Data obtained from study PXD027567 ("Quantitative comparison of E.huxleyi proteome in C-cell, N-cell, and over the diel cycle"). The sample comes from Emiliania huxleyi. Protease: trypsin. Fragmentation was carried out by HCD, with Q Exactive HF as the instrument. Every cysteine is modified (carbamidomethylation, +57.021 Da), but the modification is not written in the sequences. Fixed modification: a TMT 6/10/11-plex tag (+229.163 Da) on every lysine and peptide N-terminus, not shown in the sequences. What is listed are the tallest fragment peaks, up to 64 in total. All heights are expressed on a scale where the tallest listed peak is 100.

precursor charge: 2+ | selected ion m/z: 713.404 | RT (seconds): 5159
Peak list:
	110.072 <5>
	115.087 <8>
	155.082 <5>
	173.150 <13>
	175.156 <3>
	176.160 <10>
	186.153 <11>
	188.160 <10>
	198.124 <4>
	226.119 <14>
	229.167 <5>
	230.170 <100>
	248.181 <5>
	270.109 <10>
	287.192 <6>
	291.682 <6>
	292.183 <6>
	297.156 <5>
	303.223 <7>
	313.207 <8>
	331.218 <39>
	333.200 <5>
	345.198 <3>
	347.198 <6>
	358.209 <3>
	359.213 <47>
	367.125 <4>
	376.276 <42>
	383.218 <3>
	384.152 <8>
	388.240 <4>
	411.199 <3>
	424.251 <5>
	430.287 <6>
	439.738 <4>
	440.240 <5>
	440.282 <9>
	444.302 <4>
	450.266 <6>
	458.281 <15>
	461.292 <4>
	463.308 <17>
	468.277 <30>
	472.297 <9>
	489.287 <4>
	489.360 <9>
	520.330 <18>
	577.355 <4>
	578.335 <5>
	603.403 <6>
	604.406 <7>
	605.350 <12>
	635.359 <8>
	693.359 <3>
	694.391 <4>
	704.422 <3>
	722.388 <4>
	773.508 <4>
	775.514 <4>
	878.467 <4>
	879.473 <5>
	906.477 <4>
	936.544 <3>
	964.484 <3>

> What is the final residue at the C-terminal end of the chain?
The residue is lysine (K).

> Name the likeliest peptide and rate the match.
EVFVSDGSK (confidence 99%)

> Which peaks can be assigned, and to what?
whole tag 230.170 | a1 331.218 | b1 359.213 | y1 376.276 | a2 430.287 | b2 458.281 | y2 463.308 | y3 520.330 | a3 577.355 | b3 605.350 | y4 635.359 | b4 704.422 | y5 722.388 | b6 906.477

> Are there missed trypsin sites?
Zero missed sites.

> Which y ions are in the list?
y1, y2, y3, y4 and y5.

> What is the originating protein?
Aminotransferase class I/classII large domain-containing protein (EMIHUDRAFT_456646, R1EUC3), residues 128 to 136 (shared; other genes: 1).

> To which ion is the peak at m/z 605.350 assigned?
The peak at m/z 605.350 comes from b3, that is, the first 3 residues (EVF), charge 1+.